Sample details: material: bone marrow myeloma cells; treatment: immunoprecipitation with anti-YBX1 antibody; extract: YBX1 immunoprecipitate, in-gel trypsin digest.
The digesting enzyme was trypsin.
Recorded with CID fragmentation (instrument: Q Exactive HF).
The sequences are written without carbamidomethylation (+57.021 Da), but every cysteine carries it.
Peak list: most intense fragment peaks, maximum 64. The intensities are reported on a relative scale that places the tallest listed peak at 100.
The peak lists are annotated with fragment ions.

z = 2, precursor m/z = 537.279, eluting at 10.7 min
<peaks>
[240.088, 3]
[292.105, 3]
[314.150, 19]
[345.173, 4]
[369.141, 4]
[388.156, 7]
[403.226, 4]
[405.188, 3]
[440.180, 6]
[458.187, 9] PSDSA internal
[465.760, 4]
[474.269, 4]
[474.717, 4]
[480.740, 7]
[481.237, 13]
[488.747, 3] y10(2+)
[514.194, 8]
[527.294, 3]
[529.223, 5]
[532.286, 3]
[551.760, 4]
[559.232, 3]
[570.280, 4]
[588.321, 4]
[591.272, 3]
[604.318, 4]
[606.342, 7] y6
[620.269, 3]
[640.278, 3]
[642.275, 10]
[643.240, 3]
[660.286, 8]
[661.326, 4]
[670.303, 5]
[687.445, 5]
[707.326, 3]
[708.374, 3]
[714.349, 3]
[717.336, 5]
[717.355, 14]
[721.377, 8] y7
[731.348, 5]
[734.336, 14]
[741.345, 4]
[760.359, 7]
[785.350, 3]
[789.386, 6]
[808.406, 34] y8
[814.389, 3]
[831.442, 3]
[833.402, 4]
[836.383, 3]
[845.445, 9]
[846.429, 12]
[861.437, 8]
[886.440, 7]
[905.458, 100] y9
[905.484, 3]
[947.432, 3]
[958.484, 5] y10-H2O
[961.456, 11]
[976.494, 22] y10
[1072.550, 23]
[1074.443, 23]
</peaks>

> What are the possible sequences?
PAPSDSATTVK
Chance of being right: 0.99

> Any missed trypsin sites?
No site was missed.

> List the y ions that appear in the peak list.
y6, y7, y8, y9 and y10.

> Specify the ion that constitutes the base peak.
Ion y9 is the peak at m/z 905.458: the last 9 residues (PSDSATTVK), charge 1+.

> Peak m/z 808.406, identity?
Ion y8 is the peak at m/z 808.406: the last 8 residues (SDSATTVK), charge 1+.